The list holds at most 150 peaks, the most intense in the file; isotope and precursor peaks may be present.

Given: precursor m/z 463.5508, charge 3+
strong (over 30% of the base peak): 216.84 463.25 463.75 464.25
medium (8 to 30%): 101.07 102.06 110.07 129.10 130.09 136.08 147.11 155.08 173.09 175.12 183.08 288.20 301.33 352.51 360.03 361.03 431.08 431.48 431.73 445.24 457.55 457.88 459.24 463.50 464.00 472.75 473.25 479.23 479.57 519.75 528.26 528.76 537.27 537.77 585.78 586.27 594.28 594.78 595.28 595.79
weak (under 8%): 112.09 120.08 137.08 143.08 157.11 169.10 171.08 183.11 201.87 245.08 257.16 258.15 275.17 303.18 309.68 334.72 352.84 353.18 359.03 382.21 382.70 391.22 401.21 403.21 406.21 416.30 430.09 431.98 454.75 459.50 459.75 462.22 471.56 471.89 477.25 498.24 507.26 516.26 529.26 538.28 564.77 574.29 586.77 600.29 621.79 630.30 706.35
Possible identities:
  EADEYYMRRR 99%
Mods: none
Theoretical neutral mass: 1387.6303 Da
Error: +0.2 ppm
Bond coverage: 7 of 9
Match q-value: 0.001
From protein: Protein shisa-6 (Shisa6, Q3UH99)
Residues: 346-355
Stretches of unproven order: M7-R9
Assigned peaks:
* 175.12 = y1
* 309.68 = y4++
* 391.22 = y5++
* 472.75 = y6++
* 537.27 = y7++
* 594.78 = y8++
* 630.30 = y9++
* 157.11 = y1-H2O
* 382.70 = y5-NH3++
* 528.26 = y7-H2O++
* 528.76 = y7-NH3++
* 585.78 = y8-H2O++
* 586.27 = y8-NH3++
* 621.79 = y9-NH3++
* 183.08 = b2-H2O
* 102.06 = a1
* 173.09 = a2
* 457.55 = precursor-H2O+++
* 112.09 = imm(R-NH3)
* 136.08 = imm(Y)
* 137.08 = imm(Y) isotope
* 457.88 = precursor-H2O+++ isotope
* 473.25 = y6++ isotope
* 529.26 = y7-NH3++ isotope
* 537.77 = y7++ isotope
* 586.77 = y8-NH3++ isotope
* 595.28 = y8++ isotope
* 595.79 = y8++ 2nd isotope

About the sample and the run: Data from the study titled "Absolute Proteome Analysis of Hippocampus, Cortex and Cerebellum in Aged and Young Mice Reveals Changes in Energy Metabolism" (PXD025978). Sample origin: Mus musculus. Experimental condition: strain: C57BL/10J; extract: SDS lysate, MED FASP LysC and trypsin digest. The protein sample was treated with trypsin for digestion. Instrument: Q Exactive HF; fragmentation: HCD.